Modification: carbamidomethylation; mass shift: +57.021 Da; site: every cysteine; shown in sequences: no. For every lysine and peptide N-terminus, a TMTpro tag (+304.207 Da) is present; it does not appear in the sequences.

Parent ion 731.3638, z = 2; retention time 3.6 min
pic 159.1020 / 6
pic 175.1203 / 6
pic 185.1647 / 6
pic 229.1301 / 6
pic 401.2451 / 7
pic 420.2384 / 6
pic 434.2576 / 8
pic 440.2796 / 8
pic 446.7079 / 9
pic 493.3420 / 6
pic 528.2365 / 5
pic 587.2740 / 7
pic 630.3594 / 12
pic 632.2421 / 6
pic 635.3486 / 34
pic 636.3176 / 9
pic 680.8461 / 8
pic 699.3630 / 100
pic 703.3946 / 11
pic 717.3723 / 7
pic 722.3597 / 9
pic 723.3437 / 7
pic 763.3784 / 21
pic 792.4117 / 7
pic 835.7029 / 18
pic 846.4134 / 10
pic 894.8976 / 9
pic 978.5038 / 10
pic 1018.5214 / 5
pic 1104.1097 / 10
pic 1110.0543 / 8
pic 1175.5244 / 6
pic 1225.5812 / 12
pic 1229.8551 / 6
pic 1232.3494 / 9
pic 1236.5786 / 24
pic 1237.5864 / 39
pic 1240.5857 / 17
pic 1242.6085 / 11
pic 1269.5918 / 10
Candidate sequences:
  DVEDM(ox)ITYR - 90%
Molecular formula: C56[13C]7H101N13[15N]2O22S | Explained intensity: 38% | Bonds covered: 3 of 8 | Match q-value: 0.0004 | Organism: Homo sapiens | Observed mass: 1460.713 Da
Interpreted peaks: 175.1203 y1; 699.3630 y5; 420.2384 b1; 763.3784 b4; 635.3486 y5-CH4SO; 846.4134 b5-CH4SO; 1269.5918 b8-H2O; 722.3597 prec-H2O++

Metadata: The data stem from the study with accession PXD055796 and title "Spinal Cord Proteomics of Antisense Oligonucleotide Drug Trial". Organism(s): Homo sapiens. Experimental condition: run type: fraction series; material: spinal cord tissue; extract: high-pH reversed-phase peptide fraction; fraction: 49. Digest: trypsin. Spectra were recorded on Orbitrap Astral using HCD fragmentation.